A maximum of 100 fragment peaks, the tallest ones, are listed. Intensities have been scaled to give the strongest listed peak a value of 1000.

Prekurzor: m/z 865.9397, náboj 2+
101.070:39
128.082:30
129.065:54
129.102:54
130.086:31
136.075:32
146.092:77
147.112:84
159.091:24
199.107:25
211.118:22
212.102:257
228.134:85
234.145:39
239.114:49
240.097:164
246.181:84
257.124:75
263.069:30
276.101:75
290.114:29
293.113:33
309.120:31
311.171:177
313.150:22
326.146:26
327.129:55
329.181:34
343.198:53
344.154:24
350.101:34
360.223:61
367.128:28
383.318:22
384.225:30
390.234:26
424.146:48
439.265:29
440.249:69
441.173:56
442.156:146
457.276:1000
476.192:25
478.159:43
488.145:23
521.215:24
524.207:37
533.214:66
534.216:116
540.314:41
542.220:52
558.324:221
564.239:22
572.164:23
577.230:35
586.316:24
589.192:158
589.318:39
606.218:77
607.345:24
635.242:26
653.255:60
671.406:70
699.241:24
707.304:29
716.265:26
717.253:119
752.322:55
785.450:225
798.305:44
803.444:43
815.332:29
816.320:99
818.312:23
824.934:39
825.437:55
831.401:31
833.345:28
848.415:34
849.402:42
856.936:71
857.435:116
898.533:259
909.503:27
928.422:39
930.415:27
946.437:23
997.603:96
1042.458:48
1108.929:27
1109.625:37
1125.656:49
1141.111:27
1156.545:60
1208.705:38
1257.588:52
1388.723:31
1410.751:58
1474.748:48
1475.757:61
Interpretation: QQSDM[Oxidation]QVINLTPNVK
How sure: 0.99
Mods: oxidation on M5
Elemental formula: C72H123N21O26S
Monoisotopic mass: 1729.8669 Da
Error: -1.2 ppm
Backbone bonds with an ion: 12 of 14
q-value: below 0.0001
Interpreted peaks: y4 at 457.276; y8 at 898.533; internal-PN at 212.102; y7 at 785.450; y5 at 558.324; internal-PNV at 311.171; b2-NH3 at 240.097; b5-NH3 at 589.192; b4-NH3 at 442.156; b6-NH3 at 717.253; parent-H2O++ isotope at 857.435; b7-NH3 at 816.320; y9 at 997.603; internal-QV at 228.134; y2 at 246.181; y1 at 147.112; b5 at 606.218; internal-M[Oxidation]Q at 276.101; b2 at 257.124; parent-H2O++ at 856.936; y6 at 671.406; y4-NH3 at 440.249; y3 at 360.223; y13 isotope at 1475.757; y13-CH4SO at 1410.751; b4-H2O at 441.173; b3-NH3 at 327.129; y1-H2O at 129.102; y3-NH3 at 343.198; b5-CH4SO at 542.220; b2-H2O at 239.114; y10 at 1125.656; b9-H2O at 1042.458; y13 at 1474.748; internal-QSDM[Oxidation] at 478.159; y5-H2O at 540.314; b8-H2O at 928.422; a1 at 101.070; y11-CH4SO at 1208.705; internal-SDM[Oxidation] at 350.101; internal-NLT at 329.181; y1-NH3 at 130.086; internal-DM[Oxidation] at 263.069; y7-H2O++ at 384.225; b7-H2O at 815.332; y4-H2O at 439.265; b7 at 833.345; b3-H2O at 326.146; b6-H2O at 716.265; internal-TP at 199.107; b3 at 344.154; internal-TPN at 313.150

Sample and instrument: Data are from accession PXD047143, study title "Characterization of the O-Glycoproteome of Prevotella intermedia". Derived from Prevotella intermedia ATCC 25611 = DSM 20706. The proteins were cleaved with trypsin. Instrument of acquisition: Orbitrap Fusion Lumos.